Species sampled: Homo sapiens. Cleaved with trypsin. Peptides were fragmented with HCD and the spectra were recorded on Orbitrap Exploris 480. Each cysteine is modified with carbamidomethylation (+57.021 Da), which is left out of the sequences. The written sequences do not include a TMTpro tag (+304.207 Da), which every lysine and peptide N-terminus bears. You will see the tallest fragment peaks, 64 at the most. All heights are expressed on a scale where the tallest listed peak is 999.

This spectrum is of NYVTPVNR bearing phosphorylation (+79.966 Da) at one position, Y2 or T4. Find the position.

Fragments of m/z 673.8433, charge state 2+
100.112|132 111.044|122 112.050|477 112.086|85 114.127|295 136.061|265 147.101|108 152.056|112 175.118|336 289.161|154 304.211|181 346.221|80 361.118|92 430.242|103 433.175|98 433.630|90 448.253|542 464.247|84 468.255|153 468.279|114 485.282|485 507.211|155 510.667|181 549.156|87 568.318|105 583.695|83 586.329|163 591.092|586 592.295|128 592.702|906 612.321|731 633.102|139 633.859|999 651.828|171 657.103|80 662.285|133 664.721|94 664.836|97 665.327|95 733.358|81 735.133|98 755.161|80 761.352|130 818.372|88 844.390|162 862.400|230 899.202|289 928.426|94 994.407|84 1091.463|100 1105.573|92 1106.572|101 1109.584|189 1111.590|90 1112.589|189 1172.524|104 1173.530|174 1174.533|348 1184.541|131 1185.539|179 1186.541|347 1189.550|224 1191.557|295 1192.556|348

The signal assigned to y5+ at 586.329, b2+ at 662.285 and b3+ at 761.352 is compatible with Y2 and not with T4. The site is Y2, that is, NY[+79.9663]VTPVNR.

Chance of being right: 0.99
Identified fragments: imm. R-NH3 at 112.086, y1+ at 175.118, y2+ at 289.161, y4-NH3+ at 468.255, y4+ at 485.282, y5-H2O+ at 568.318, y5+ at 586.329, b2+ at 662.285, precursor-H2O++ at 664.836, precursor-NH3++ at 665.327, a3+ at 733.358, b3+ at 761.352, b4-H2O+ at 844.390, b4+ at 862.400, y7+ at 928.426